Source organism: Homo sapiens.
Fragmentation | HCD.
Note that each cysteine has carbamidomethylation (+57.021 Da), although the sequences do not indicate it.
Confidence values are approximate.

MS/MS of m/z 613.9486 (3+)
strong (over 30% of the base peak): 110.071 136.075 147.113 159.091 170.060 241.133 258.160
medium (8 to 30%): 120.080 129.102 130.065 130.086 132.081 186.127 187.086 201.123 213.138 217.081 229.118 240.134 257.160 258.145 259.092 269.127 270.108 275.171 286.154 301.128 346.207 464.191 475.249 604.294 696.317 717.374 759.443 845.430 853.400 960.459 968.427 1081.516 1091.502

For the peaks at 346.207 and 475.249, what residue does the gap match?
For a gap of 129.042, the match is glutamate (E), with residue mass 129.043.

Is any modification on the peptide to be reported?
Modifications to report: none.

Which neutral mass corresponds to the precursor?
Mass (neutral) 1838.824 Da, computed as (m/z − 1.00728) × 3.

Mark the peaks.
110.071 -> imm(H); 129.102 -> y1-H2O; 130.086 -> y1-NH3; 136.075 -> imm(Y); 147.113 -> y1; 159.091 -> imm(W); 257.160 -> y2-H2O; 258.145 -> y2-NH3; 258.160 -> a2; 259.092 -> int EE; 275.171 -> y2; 286.154 -> b2; 301.128 -> int YH; 346.207 -> y3; 464.191 -> int YYH; 475.249 -> y4; 604.294 -> y5; 696.317 -> y11²⁺; 717.374 -> y6; 845.430 -> y7; 960.459 -> y8; 1091.502 -> y9

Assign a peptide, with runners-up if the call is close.
WVYYHMDQLEEAQK
Confidence in the match: 99%

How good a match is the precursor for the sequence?
Taking 613.9505 as the calculated m/z, the error equals -3.1 ppm.